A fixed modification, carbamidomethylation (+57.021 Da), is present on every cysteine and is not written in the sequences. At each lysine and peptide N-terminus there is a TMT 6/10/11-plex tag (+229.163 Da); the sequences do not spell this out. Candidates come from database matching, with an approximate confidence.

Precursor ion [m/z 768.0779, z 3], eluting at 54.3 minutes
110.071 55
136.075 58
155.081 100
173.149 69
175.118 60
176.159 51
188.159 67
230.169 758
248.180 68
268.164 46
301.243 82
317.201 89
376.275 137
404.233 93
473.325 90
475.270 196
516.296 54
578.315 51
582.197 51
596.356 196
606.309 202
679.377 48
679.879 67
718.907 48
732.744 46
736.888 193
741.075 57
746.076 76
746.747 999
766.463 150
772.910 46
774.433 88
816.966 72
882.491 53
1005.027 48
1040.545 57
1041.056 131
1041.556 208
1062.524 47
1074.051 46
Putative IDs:
  SSAMPVM[Oxidation]KDDAVGYK: near certain
Modifications: oxidation on M7 | Mass error: -8.6 ppm | Matched intensity: 58% | Backbone bonds with an ion: 7 of 14 | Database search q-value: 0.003 | From protein: Transcriptional regulator Kaiso (Zbtb33, Q8BN78) | Precursor neutral mass: 2301.212 Da
Assigned peaks:
110.071 55 unassigned
136.075 58 imm. Y
155.081 100 unassigned
173.149 69 unassigned
175.118 60 unassigned
176.159 51 unassigned
188.159 67 unassigned
230.169 758 tag ion
248.180 68 unassigned
268.164 46 unassigned
301.243 82 unassigned
317.201 89 b1
376.275 137 y1
404.233 93 b2
473.325 90 unassigned
475.270 196 b3
516.296 54 unassigned
578.315 51 a4
582.197 51 unassigned
596.356 196 y3
606.309 202 b4
679.377 48 unassigned
679.879 67 unassigned
718.907 48 unassigned
732.744 46 unassigned
736.888 193 unassigned
741.075 57 unassigned
746.076 76 unassigned
746.747 999 prec-64^3
766.463 150 y5
772.910 46 unassigned
774.433 88 unassigned
816.966 72 unassigned
882.491 53 unassigned
1005.027 48 unassigned
1040.545 57 unassigned
1041.056 131 unassigned
1041.556 208 unassigned
1062.524 47 unassigned
1074.051 46 unassigned

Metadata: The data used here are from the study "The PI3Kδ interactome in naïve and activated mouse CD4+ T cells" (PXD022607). The sample originates from Mus musculus. Sample details: material: CD4+ T cell blasts; extract: streptavidin affinity purification; mixed: p110δ-AviTag vs control pull-down, unstimulated vs TCR-stimulated. Protein cleavage by trypsin. Setup: Q Exactive Plus, HCD.